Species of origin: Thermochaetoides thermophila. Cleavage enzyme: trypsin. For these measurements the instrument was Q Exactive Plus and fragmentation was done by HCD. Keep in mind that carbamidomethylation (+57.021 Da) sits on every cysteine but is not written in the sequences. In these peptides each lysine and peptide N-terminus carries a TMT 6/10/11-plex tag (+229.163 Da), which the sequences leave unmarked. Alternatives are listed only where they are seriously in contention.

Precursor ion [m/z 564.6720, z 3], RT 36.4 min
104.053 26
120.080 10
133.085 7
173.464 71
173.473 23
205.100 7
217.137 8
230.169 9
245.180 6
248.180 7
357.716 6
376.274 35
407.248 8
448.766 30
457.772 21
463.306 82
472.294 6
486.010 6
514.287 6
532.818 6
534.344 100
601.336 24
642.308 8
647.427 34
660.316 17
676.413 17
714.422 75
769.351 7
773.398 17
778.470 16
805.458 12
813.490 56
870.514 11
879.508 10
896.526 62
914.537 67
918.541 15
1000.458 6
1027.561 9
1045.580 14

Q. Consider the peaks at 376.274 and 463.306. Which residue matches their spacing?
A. With a residue mass of 87.032, serine (S) matches the gap of 87.032.

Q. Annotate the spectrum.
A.
y(3) 534.34
y(2) 463.31
b(4) 714.42
b(6) 914.54
b(6)-18 896.53
b(5) 813.49
y(1) 376.27
y(4) 647.43
Imm-M 104.05
b(3) 601.34
y(5) 778.47
b(7) 1045.58
y(6) 879.51
b(7)-18 1027.56
tag ion 230.17
b(2) 472.29

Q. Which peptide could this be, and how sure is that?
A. LEELVTMLASK 0.99

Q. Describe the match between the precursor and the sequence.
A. The m/z calculates to 564.6721, so the error is -0.2 ppm.